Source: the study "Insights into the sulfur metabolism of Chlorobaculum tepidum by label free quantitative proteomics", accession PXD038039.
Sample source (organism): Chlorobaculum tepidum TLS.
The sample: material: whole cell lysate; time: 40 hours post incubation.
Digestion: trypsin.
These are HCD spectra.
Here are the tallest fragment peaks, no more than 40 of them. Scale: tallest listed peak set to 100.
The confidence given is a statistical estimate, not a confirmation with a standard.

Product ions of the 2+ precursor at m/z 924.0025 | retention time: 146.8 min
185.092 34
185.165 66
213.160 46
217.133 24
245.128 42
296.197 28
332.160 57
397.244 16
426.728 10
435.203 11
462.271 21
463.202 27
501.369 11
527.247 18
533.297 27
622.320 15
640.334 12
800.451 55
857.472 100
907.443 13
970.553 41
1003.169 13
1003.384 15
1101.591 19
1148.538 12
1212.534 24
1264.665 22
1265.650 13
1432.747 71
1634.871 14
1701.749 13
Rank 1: IVTTPAYMLGPGISDIAK
Chance of being right: 0.90
PTMs: none
Molecular formula: C84H139N19O25S
Calculated mass: 1845.9910 Da
Precursor mass error: -0.3 ppm
Protein: Es1 family protein (CT1680, Q8KBV2)
Residues: 188-205
Species: Chlorobaculum tepidum
Neutral mass: 1845.990 Da
Identified fragments: {"533.297": "y5", "800.451": "y8", "857.472": "y9", "970.553": "y10", "1101.591": "y11", "1264.665": "y12", "1432.747": "y14", "1634.871": "y16", "213.160": "b2", "296.197": "b3-H2O", "397.244": "b4-H2O", "185.165": "a2", "332.160": "internal PAY", "463.202": "internal PAYM"}